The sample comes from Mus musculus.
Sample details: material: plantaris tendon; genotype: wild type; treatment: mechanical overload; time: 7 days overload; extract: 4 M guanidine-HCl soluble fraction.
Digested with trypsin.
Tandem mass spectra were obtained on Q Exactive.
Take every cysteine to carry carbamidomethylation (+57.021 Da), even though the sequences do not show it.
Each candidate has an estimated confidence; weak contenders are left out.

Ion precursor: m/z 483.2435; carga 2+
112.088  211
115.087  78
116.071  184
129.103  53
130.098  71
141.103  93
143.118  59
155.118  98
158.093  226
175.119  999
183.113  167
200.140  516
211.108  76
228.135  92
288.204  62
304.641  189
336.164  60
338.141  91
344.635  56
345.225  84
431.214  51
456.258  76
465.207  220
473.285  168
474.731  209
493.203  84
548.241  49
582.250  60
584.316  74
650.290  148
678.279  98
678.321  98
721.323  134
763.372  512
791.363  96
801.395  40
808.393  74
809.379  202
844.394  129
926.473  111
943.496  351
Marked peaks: 175.119 y1 | 288.204 y2 | 345.225 y3 | 473.285 y4 | 228.135 b2 | 493.203 b4 | 678.279 b6 | 791.363 b7 | 158.093 y1-NH3 | 456.258 y4-NH3 | 721.323 y6-NH3 | 211.108 b2-NH3 | 200.140 a2 | 465.207 a4 | 650.290 a6 | 763.372 a7 | 474.731 prec-NH3 2+ | 112.088 imm R-NH3
Possible sequences:
- NLNEQGLR, carrying a sodium ion in place of a proton (+21.982 Da) at an undetermined site (prob. 90%)
Protein's organism: Mus musculus; Neutral mass: 964.472 Da